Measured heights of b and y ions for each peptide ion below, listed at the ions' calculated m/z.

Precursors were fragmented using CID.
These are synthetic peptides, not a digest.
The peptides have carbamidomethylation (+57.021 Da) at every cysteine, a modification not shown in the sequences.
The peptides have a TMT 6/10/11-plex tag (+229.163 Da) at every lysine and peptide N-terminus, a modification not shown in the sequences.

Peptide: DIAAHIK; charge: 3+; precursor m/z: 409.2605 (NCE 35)
313.713	330	y3^2+
345.197	100	b1
349.232	40	y4^2+
369.211	999	b5^2+
376.276	779	y1
384.750	10	y5^2+
425.753	90	b6^2+
441.292	140	y6^2+
458.281	20	b2
489.360	759	y2
529.318	90	b3
600.355	709	b4
626.419	30	y3
737.414	50	b5

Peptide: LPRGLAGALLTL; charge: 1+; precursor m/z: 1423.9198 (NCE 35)
440.307	10	b2
587.376	20	y6
596.408	282	b3
653.430	50	b4
658.413	10	y7
766.514	71	b5
828.519	20	y9
837.551	131	b6
894.572	141	b7
965.609	141	b8
984.620	40	y10
1078.693	212	b9
1081.673	999	y11
1191.777	313	b10
1292.825	908	b11

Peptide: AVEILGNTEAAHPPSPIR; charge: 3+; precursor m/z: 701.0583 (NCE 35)
301.207	10	b1
333.700	80	y6^2+
385.256	20	y3
400.276	10	b2
402.230	40	y7^2+
472.288	20	y4
473.267	50	y9^2+
529.318	50	b3
537.788	10	y10^2+
569.341	180	y5
588.312	20	y11^2+
642.402	100	b4
645.333	20	y12^2+
666.393	999	y6
673.844	30	y13^2+
718.391	260	b12^2+
730.386	20	y14^2+
755.486	120	b5
766.917	40	b13^2+
786.928	30	y15^2+
803.452	140	y7
812.508	60	b6
851.450	10	y16^2+
858.960	40	b15^2+
874.489	60	y8
907.486	10	b16^2+
926.551	70	b7
945.526	60	y9
964.028	130	b17^2+
1027.599	20	b8
1074.569	40	y10
1156.641	30	b9
1227.678	40	b10
1298.715	220	b11
1435.774	30	b12

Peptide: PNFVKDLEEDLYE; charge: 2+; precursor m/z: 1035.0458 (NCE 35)
441.266	10	b2
580.347	260	b6^2+
588.334	20	b3
636.889	40	b7^2+
687.403	50	b4
701.411	130	b8^2+
765.932	110	b9^2+
814.917	50	y11^2+
823.445	999	b10^2+
871.938	10	y12^2+
879.988	420	b11^2+
910.404	10	y7
961.519	350	b12^2+
1159.688	60	b6
1382.689	20	y9
1401.814	10	b8

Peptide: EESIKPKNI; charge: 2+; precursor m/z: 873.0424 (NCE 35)
359.213	100	b1
488.255	240	b2
523.318	40	b5^2+
529.360	110	y5^2+
575.287	180	b3
585.902	40	y6^2+
603.403	60	y3
629.418	250	y7^2+
688.371	150	b4
693.940	320	y8^2+
700.456	929	y4
750.474	190	b7^2+
807.495	999	b8^2+
1045.629	769	b5
1057.713	310	y5
1142.682	20	b6
1170.797	40	y6
1257.829	270	y7
1386.872	80	y8

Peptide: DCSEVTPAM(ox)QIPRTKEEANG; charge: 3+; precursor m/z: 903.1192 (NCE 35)
345.197	111	b1
721.302	111	b4
820.371	111	b5
865.924	111	b13^2+
876.462	999	y6
921.419	111	b6
1230.664	111	y9

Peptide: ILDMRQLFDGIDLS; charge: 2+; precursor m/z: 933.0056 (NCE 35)
343.254	20	b1
456.338	20	b2
550.328	10	b7^2+
571.365	280	b3
623.863	40	b8^2+
681.376	999	b9^2+
702.406	20	b4
709.887	40	b10^2+
761.882	20	y13^2+
766.362	60	y7
823.942	410	b12^2+
858.507	50	b5
879.446	10	y8
880.484	180	b13^2+
1099.650	20	b7
1246.718	50	b8
1294.646	130	y11
1361.745	20	b9
1409.673	10	y12
1522.757	10	y13

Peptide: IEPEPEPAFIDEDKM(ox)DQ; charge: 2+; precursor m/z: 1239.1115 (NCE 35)
472.297	350	b2
569.350	20	b3
698.392	380	b4
766.397	170	y4
777.371	40	y11^2+
795.445	20	b5
881.424	60	y5
890.419	50	y13^2+
924.488	380	b6
954.940	10	y14^2+
1003.467	110	y15^2+
1010.466	180	y6
1021.540	100	b7
1035.046	140	b14^2+
1067.988	30	y16^2+
1092.578	130	b8
1108.563	240	b15^2+
1125.493	120	y7
1166.077	999	b16^2+
1239.646	20	b9
1352.730	80	b10
1385.646	70	y9
1467.757	350	b11
1553.735	250	y11
1596.799	80	b12
1682.778	10	y12
1711.826	320	b13
1779.831	170	y13